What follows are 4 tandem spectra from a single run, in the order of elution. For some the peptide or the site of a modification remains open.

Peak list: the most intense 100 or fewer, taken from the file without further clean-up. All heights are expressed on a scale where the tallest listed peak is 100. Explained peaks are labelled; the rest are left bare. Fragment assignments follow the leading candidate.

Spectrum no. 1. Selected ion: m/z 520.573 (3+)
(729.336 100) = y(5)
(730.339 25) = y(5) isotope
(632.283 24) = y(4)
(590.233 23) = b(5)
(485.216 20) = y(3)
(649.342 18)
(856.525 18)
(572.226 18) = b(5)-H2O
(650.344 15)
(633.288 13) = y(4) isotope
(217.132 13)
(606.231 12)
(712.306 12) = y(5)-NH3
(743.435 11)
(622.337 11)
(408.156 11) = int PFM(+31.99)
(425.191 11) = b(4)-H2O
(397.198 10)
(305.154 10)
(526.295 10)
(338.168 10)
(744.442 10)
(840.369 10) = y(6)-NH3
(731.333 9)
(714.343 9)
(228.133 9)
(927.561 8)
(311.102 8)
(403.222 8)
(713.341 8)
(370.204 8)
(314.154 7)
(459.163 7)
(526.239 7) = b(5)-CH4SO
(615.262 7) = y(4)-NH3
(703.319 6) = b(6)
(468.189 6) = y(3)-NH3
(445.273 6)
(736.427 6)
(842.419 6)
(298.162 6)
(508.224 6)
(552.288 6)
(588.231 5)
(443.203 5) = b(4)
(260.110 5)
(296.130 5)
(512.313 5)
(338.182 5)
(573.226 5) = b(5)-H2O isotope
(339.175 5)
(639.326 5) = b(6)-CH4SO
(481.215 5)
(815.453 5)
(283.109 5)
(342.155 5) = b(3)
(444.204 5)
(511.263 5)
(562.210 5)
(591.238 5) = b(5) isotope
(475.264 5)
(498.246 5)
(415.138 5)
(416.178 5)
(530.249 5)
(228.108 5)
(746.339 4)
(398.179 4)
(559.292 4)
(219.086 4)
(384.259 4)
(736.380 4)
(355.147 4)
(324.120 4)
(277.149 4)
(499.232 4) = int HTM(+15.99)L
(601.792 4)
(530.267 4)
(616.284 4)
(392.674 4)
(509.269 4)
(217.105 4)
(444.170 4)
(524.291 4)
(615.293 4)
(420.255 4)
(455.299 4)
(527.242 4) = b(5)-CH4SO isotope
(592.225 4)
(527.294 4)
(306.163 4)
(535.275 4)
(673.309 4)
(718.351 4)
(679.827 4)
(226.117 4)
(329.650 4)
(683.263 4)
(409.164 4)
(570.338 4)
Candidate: FGHTM(+15.99)LQPFM(+31.99)FR - 85%
Modifications: oxidation on M5 and dioxidation on M10
Monoisotopic mass: 1558.7061 Da
Explained intensity: 40%
Order not fixed by the main ion series: F1-H3, M10-R12

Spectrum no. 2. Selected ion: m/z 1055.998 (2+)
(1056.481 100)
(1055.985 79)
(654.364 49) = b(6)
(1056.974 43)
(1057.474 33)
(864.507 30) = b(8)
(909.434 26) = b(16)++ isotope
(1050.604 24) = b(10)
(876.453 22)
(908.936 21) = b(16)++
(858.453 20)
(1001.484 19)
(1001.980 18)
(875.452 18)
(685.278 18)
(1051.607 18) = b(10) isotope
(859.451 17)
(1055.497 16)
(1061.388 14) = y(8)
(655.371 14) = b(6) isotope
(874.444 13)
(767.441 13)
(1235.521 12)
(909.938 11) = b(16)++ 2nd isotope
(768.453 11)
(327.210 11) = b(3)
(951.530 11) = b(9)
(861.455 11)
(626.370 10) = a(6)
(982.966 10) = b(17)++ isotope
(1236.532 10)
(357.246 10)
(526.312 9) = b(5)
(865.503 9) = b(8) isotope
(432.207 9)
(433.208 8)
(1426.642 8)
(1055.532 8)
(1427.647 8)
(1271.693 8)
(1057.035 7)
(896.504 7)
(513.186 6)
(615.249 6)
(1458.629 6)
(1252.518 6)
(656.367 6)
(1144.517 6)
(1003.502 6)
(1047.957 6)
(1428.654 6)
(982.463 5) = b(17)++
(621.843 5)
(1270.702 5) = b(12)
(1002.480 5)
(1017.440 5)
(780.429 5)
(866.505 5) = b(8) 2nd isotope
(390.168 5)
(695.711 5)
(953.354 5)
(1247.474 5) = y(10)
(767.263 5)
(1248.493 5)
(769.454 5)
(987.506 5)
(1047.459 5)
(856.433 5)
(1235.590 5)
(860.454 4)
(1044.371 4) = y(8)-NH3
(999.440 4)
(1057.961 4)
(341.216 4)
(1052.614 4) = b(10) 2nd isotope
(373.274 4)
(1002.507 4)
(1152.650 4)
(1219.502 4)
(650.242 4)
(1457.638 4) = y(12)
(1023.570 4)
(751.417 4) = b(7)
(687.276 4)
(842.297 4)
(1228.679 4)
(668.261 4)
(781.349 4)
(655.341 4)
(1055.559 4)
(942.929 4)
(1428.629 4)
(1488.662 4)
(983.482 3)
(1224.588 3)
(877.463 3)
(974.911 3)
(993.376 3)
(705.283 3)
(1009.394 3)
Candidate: RGIQAQPISVGYC(+57.02)EQEFE - 99%
Modifications: carbamidomethylation on C13
Monoisotopic mass: 2109.9790 Da
Explained intensity: 28%
Order not fixed by the main ion series: R1-I3, Q4-A5, G11-Y12, C13-E16

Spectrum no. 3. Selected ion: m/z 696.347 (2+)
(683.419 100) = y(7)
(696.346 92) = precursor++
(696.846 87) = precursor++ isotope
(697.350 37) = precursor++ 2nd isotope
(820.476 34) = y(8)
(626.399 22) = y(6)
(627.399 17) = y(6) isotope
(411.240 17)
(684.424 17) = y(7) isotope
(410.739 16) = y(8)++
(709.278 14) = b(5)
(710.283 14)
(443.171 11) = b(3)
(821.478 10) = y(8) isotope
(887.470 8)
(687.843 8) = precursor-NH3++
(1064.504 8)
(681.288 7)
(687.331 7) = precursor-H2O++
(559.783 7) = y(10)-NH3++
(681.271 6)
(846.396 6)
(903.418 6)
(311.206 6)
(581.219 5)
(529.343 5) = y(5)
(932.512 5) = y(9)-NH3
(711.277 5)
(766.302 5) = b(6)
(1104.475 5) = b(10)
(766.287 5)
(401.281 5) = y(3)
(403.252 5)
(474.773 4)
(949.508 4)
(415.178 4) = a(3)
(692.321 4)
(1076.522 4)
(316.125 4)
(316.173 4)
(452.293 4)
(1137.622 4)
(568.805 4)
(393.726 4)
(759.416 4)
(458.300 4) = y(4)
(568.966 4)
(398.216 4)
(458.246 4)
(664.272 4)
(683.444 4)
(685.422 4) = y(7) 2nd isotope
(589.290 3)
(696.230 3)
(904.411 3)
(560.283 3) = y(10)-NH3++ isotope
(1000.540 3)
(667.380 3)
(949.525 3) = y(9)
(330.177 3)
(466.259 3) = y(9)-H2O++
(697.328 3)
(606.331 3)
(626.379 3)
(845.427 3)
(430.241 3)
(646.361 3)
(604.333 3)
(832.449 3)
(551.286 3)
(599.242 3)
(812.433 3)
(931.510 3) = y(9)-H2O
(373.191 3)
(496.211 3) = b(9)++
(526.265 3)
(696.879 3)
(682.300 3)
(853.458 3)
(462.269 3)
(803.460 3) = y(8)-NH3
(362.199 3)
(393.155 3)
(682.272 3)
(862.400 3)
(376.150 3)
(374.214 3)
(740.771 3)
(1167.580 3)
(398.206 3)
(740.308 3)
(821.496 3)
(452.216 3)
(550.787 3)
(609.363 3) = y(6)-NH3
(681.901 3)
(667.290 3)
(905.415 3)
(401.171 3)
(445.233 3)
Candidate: C(+39.99)LWEHGPAGLLR - 70%

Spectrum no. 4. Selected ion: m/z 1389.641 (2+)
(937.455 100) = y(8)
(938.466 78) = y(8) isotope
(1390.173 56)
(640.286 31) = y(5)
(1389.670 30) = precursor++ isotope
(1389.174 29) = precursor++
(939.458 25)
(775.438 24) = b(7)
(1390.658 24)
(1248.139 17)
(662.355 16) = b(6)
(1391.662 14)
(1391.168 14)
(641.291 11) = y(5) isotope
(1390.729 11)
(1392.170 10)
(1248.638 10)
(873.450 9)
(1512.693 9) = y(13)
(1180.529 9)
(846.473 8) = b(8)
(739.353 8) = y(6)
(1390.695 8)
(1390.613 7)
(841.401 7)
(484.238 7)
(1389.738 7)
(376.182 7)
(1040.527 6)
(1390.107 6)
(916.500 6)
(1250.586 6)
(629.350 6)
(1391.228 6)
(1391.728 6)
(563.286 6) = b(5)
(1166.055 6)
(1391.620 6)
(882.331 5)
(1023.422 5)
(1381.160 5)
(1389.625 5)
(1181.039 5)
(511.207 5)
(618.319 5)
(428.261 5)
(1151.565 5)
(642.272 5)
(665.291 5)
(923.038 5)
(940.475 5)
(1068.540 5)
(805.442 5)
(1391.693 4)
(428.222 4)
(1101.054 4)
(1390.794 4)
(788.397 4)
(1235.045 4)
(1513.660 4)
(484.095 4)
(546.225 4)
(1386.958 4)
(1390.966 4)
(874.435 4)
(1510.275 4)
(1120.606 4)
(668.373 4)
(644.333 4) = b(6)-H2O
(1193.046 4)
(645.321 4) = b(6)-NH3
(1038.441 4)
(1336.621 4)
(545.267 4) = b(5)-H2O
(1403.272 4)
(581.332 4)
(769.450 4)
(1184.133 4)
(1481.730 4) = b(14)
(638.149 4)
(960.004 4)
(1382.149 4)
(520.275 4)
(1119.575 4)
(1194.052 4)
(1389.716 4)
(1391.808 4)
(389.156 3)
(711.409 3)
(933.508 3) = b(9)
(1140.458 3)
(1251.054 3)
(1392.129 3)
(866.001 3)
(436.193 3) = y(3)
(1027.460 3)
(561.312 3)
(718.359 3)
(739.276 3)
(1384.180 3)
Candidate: TTFVNVIASGQFSEDMIPTVGFNM(+15.99)R isolated at M+1 - 45%; alternatively TTFVNVIASGQ(+0.98)FSEDMIPTVGFNM(+15.99)R - 40%

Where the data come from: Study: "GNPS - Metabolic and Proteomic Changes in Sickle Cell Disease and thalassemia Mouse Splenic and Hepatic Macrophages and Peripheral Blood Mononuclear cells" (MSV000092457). Organism of origin: Mus musculus. The study asks how macrophage metabolism and proteome are reprogrammed in two mouse models of beta-globin disorders: Berkeley sickle cell mice (Berk-ss) and beta-thalassemia mice (Hbbth3/+). Both are compared with background C57BL6/J mice. Spleen macrophages, liver macrophages and peripheral blood mononuclear cells were profiled by metabolomics and proteomics. Macrophages isolated from spleen and liver, plus peripheral blood mononuclear cells, from mice; metabolomic and proteomic LC-MS on a timsTOF Pro 2. The sample: material: spleen macrophages; health: beta-thalassemia; genotype: Hbbth3/+ (heterozygous beta1/beta2 globin deletion). Digestion was done with trypsin. Instrument for these spectra: timsTOF Pro 2.